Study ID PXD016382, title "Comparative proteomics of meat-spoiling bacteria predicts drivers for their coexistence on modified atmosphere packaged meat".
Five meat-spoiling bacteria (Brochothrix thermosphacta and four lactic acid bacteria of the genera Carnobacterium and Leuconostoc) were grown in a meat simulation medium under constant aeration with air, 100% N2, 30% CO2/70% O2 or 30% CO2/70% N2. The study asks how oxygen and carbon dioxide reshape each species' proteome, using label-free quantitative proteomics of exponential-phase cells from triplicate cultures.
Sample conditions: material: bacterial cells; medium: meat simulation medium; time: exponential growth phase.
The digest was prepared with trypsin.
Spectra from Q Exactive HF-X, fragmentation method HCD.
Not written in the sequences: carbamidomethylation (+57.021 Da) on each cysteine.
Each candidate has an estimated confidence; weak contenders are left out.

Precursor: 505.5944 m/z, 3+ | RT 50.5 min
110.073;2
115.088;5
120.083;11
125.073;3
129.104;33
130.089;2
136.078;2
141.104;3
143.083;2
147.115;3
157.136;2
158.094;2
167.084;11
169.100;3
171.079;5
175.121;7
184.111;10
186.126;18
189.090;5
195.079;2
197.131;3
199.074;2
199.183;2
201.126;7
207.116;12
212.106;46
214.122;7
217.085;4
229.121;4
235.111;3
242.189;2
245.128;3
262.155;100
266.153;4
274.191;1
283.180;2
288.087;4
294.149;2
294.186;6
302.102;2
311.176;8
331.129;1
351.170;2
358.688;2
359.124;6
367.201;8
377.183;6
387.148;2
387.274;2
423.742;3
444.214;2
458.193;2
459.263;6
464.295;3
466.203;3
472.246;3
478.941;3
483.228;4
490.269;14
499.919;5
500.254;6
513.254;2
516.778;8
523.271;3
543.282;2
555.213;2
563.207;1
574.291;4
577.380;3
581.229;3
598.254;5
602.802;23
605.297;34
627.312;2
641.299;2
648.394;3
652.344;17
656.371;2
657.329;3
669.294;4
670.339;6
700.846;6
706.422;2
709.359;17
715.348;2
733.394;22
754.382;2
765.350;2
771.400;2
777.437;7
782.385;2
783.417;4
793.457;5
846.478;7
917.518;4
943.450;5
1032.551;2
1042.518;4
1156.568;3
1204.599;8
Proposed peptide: PNVGDDALKDLDSR (0.99)
Modifications: none; Chemical formula: C62H103N19O25; Theoretical neutral mass: 1513.7372 Da; Precursor mass error: +15.9 ppm; Explained intensity: 67%; Protein match: DNA-directed RNA polymerase subunit beta (rpoB, A0A1D2JV75); Residues: 812-825; Species: Brochothrix thermosphacta; Measured neutral mass: 1513.761 Da; Specificity: one end was not made by the enzyme
Peak assignments: 262.155 is y2+; 212.106 is b2+; 605.297 is y5+; 602.802 is y11++; 733.394 is y6+; 186.126 is internal-NV-CO; 709.359 is y13++; 490.269 is y4+; 184.111 is a2+; 311.176 is b3+; 1204.599 is y11+; 516.778 is y9++; 367.201 is y6++; 201.126 is internal-DL-CO; 846.478 is y7+; 175.121 is y1+; 214.122 is internal-NV; 377.183 is y3+; 459.263 is y8++; 700.846 is y13-NH3++; 500.254 is precursor-NH3+++ iso1; 359.124 is internal-GDDA; 499.919 is precursor-NH3+++; 598.254 is b6+; 229.121 is internal-DL; 483.228 is b5+; 917.518 is y8+; 574.291 is y10++; 669.294 is b7+; 288.087 is internal-GDD; 466.203 is b5-NH3+; 245.128 is y2-NH3+; 472.246 is internal-KDLD; 423.742 is y7++; 581.229 is b6-NH3+; 158.094 is y1-NH3+; 195.079 is b2-NH3+; 1032.551 is y9+; 358.688 is y6-NH3++; 627.312 is b12++; 513.254 is b10++; 242.189 is internal-LK; 351.170 is b4-NH3+; 283.180 is a3+; 782.385 is b8+; 754.382 is a8+; 302.102 is internal-DDA; 294.149 is b3-NH3+; 641.299 is a7+; 765.350 is b8-NH3+